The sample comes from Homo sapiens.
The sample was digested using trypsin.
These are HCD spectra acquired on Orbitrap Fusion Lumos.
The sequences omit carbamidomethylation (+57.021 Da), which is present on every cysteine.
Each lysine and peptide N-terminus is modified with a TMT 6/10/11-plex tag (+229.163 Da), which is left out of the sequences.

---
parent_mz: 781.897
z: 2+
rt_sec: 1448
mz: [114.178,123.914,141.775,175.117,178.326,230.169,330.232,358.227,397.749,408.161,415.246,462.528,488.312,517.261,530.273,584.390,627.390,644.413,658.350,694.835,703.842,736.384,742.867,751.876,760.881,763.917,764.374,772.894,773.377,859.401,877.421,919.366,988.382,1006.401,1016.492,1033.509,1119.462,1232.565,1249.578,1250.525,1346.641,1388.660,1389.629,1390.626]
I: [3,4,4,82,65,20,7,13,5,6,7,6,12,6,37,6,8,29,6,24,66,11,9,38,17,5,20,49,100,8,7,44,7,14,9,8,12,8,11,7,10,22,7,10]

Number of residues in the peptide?
Its length is 11 residues.

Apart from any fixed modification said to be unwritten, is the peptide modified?
Modifications to report: none.

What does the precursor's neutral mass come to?
1561.779 Da, from (m/z − 1.00728) × 2.

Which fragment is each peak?
y1 175.117, intact tag 230.169, a1 330.232, b1 358.227, b2 415.246, y8(2+) 517.261, b3 530.273, y5-NH3 627.390, y5 644.413, b10(2+) 694.835, prec-H2O(2+) 772.894, prec-NH3(2+) 773.377, b6 919.366, b7-H2O 988.382, b7 1006.401, y8-NH3 1016.492, y8 1033.509, b9 1232.565, b10 1388.660

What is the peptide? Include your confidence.
1. QGDNCDSIIRR (confidence 99%)

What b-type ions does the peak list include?
b1, b2, b3, b6, b7, b9 and b10.

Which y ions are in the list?
y1, y5 and y8.

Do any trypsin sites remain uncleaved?
1, namely after R10.

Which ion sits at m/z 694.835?
m/z 694.835 is assigned as b10(2+), that is, the first 10 residues (QGDNCDSIIR), charge 2+.